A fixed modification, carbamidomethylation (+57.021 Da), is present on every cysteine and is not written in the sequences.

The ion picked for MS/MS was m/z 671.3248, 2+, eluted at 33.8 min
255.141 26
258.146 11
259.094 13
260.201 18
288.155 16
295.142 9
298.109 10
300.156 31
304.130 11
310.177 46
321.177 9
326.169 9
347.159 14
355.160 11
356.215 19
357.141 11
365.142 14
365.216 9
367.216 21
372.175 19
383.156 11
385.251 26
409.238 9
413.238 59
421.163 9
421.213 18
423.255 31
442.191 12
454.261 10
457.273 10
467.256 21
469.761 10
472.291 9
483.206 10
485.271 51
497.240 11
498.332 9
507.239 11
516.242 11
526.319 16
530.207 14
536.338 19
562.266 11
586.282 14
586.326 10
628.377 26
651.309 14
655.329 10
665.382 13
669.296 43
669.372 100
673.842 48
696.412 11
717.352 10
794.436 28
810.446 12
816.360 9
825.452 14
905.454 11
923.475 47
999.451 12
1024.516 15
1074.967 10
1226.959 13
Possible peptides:
* ESTTEEEILYK | 99%
Mods: none; Elemental formula: C58H92N12O24; Mass error: +0.2 ppm; Share of listed intensity explained: 19%; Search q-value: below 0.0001; Order taken from the database: E1-T3, Y10-K11
Interpreted peaks: 923.475 y7; 310.177 y2; 423.255 y3; 794.436 y6; 536.338 y4; 1024.516 y8; 530.207 b5-H2O; 665.382 y5; 905.454 y7-H2O

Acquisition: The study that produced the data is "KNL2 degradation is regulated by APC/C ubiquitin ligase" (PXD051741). Source organism: Arabidopsis thaliana. Recorded for this sample: extract: IgG bead affinity purification, in-gel tryptic digest. Enzymatic digestion was performed using trypsin. Acquisition was done on maXis.